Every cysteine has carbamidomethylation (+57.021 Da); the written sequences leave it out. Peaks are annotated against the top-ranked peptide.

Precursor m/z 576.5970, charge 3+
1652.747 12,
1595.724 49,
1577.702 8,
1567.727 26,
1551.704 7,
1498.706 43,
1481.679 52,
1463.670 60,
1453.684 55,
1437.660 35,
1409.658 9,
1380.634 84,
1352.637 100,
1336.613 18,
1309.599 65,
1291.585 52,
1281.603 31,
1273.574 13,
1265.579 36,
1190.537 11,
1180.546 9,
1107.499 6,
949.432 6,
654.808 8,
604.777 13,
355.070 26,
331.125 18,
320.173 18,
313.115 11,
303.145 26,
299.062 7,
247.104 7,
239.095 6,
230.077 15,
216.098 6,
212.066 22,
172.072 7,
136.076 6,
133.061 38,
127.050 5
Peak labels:
m/z 133.061: y(2) +GG
m/z 247.104: y(3) +N
m/z 320.173: b(2) +YR
m/z 949.432: b(7)
m/z 1107.499: b(9) +GT
m/z 604.777: b(10)(2+) +T
m/z 1309.599: b(11) +T
m/z 1380.634: b(12) +A
m/z 1481.679: b(13) +T
m/z 1595.724: b(14) +N
m/z 1652.747: b(15) +G
m/z 230.077: y(3)-17
m/z 331.125: y(4)-17
m/z 303.145: b(2)-17
m/z 1190.537: b(10)-18
m/z 1291.585: b(11)-18
m/z 1463.670: b(13)-18
m/z 1577.702: b(14)-18
m/z 1281.603: a(11)
m/z 1352.637: a(12)
m/z 1453.684: a(13)
m/z 1567.727: a(14)
m/z 172.072: internal NG
m/z 216.098: internal TN
m/z 136.076: Y immonium
Leading candidate: YRPSECRGTTTATNGG (confidence 99%)
Mass error: -0.1 ppm; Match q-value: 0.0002; Order not shown by the fragments: Y1-R2, P3-R7, G8-T9

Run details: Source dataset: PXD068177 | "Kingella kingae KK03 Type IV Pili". The sample material stems from Kingella kingae PYKK081. Experimental condition: strain: KK03; genotype: wild type; material: purified type IV pili; medium: chocolate agar. Digestion of the proteins employed trypsin. Acquired on Orbitrap Exploris 480.